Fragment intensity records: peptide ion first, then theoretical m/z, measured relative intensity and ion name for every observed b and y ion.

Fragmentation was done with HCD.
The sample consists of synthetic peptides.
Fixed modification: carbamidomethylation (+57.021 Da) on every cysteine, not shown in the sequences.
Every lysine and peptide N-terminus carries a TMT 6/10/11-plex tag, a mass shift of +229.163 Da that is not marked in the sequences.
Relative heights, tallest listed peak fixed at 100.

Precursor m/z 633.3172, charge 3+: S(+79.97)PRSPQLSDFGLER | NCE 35
[175.119, 62] (y1)
[304.162, 4] (y2)
[325.665, 35] (b3++)
[369.181, 14] (b4++)
[397.169, 62] (b1)
[474.267, 8] (y4)
[481.737, 11] (b6++)
[538.279, 5] (b7++)
[581.795, 6] (b8++)
[621.336, 60] (y5)
[639.308, 19] (b9++)
[712.842, 3] (b10++)
[736.362, 11] (y6)
[737.354, 4] (b4)
[741.353, 9] (b11++)
[751.392, 100] (y13++)
[823.394, 21] (y7)
[862.416, 2] (b13++)
[936.479, 11] (y8)
[1161.590, 14] (y10)
[1248.622, 11] (y11)

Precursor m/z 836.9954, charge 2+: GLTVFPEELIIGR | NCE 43
[175.119, 71] (y1)
[232.140, 32] (y2)
[287.192, 100] (b1)
[345.224, 25] (y3)
[400.276, 67] (b2)
[458.309, 16] (y4)
[501.323, 96] (b3)
[571.393, 37] (y5)
[600.392, 84] (b4)
[700.435, 21] (y6)
[747.460, 77] (b5)
[829.478, 4] (y7)
[926.531, 28] (y8)
[973.556, 11] (b7)
[1073.599, 17] (y9)
[1102.598, 21] (b8)
[1172.667, 10] (y10)
[1215.682, 6] (b9)
[1273.715, 9] (y11)
[1386.799, 2] (y12)
[1498.872, 2] (b12)

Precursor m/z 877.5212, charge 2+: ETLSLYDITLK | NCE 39
[359.213, 65] (b1)
[376.276, 100] (y1)
[460.260, 67] (b2)
[489.360, 47] (y2)
[573.345, 52] (b3)
[590.407, 61] (y3)
[660.377, 82] (b4)
[703.492, 65] (y4)
[773.461, 48] (b5)
[818.518, 33] (y5)
[936.524, 24] (b6)
[981.582, 30] (y6)
[1051.551, 95] (b7)
[1094.666, 13] (y7)
[1164.635, 21] (b8)
[1181.698, 23] (y8)
[1265.683, 13] (b9)
[1294.782, 10] (y9)
[1378.767, 3] (b10)
[1395.830, 11] (y10)

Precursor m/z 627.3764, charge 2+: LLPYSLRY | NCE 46
[182.081, 3] (y1)
[338.182, 4] (y2)
[343.254, 78] (b1)
[451.266, 4] (y3)
[456.338, 100] (b2)
[538.298, 6] (y4)
[553.391, 6] (b3)
[701.362, 4] (y5)
[716.454, 18] (b4)
[798.414, 20] (y6)
[803.486, 12] (b5)
[911.499, 6] (y7)

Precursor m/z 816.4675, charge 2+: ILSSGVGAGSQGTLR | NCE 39
[175.119, 56] (y1)
[288.203, 10] (y2)
[343.254, 100] (b1)
[446.272, 10] (y4)
[456.338, 38] (b2)
[543.370, 17] (b3)
[574.331, 5] (y5)
[630.402, 11] (b4)
[661.363, 3] (y6)
[687.424, 31] (b5)
[718.384, 8] (y7)
[786.492, 16] (b6)
[789.421, 4] (y8)
[843.514, 18] (b7)
[846.443, 17] (y9)
[914.551, 12] (b8)
[945.511, 5] (y10)
[971.572, 8] (b9)
[1002.533, 10] (y11)
[1058.604, 4] (b10)
[1089.565, 11] (y12)
[1176.597, 21] (y13)
[1186.663, 2] (b11)
[1289.681, 26] (y14)
[1457.816, 2] (b14)

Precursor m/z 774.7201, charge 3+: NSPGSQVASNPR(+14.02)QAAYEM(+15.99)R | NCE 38
[175.119, 70] (y1)
[322.154, 38] (y2)
[344.213, 84] (b1)
[431.245, 100] (b2)
[576.285, 3] (y9++)
[585.319, 28] (b4)
[614.260, 3] (y4)
[672.351, 27] (b5)
[685.297, 3] (y5)
[719.884, 6] (b12++)
[783.913, 4] (b13++)
[800.410, 64] (b6)
[819.431, 6] (b14++)
[854.950, 14] (b15++)
[884.393, 5] (y7)
[899.478, 19] (b7)
[936.482, 9] (b16++)
[946.458, 5] (y17++)
[970.516, 11] (b8)
[1001.003, 30] (b17++)
[1057.548, 16] (b9)
[1171.590, 15] (b10)

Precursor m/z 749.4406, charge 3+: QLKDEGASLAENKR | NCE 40
[175.119, 100] (y1)
[323.714, 26] (y3++)
[358.229, 93] (b1)
[414.789, 5] (b3++)
[471.313, 35] (b2)
[472.302, 72] (b4++)
[532.377, 9] (y2)
[536.824, 23] (b5++)
[559.330, 6] (y8++)
[565.335, 19] (b6++)
[587.841, 15] (y9++)
[600.853, 30] (b7++)
[644.369, 32] (b8++)
[646.420, 34] (y3)
[652.362, 44] (y10++)
[700.911, 15] (b9++)
[709.875, 5] (y11++)
[736.430, 12] (b10++)
[775.462, 12] (y4)
[800.951, 6] (b11++)
[828.571, 6] (b3)
[846.500, 27] (y5)
[888.504, 18] (y12++)
[943.598, 32] (b4)
[945.046, 16] (y13++)
[1072.640, 8] (b5)
[1174.674, 32] (y9)
[1287.731, 12] (b8)
[1303.717, 31] (y10)
[1418.744, 18] (y11)

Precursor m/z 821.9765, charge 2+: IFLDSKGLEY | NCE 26
[343.254, 31] (b1)
[490.323, 14] (b2)
[581.865, 17] (b6++)
[603.407, 11] (b3)
[610.376, 9] (b7++)
[666.918, 38] (b8++)
[718.434, 73] (b4)
[731.440, 100] (b9++)
[805.466, 4] (b5)
[838.487, 6] (y5)
[925.519, 78] (y6)
[1040.546, 20] (y7)
[1153.630, 14] (y8)
[1300.699, 49] (y9)